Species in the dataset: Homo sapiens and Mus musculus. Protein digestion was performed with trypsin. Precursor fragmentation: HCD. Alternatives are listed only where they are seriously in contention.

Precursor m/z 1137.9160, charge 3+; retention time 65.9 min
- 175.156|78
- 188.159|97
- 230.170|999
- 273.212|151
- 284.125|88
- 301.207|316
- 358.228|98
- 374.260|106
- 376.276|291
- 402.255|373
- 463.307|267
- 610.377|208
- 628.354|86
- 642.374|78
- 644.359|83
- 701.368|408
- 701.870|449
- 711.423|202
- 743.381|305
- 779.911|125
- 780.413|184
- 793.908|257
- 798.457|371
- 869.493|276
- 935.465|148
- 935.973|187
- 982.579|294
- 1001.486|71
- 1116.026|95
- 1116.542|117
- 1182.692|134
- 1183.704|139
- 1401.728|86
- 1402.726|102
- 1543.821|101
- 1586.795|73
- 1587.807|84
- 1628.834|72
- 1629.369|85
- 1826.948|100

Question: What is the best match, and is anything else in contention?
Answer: (+229.16)-ATPEDK(+229.16)GEDGQPADTGSDSILASTFSK(+229.16)
Chance of being right: 0.99

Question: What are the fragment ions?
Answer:
whole tag 230.170
a1 273.212
int(PAD) 284.125
b1 301.207
a2 374.260
y1 376.276
b2 402.255
y2 463.307
y3 610.377
b4 628.354
b9^2 701.368
b9^2 13C 701.870
y4 711.423
b5 743.381
b11^2 793.908
y5 798.457
y6 869.493
b14^2 935.465
b14^2 13C 935.973
y7 982.579
y9 1182.692
y9 13C 1183.704
b9 1401.728
b9 13C 1402.726
b11 1586.795
b11 13C 1587.807

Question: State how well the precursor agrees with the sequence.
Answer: Theoretical m/z 1137.9172; mass error -1.1 ppm.

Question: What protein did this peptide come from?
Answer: tRNA (guanine-N(7)-)-methyltransferase non-catalytic subunit WDR4 (Wdr4, Q9EP82, Mus musculus), residues 47 to 73.

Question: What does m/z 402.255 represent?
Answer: The signal at m/z 402.255 corresponds to b2, namely the first 2 residues (AT), charge 1+.

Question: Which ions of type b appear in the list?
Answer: b1, b2, b4, b5, b9, b11 and b14.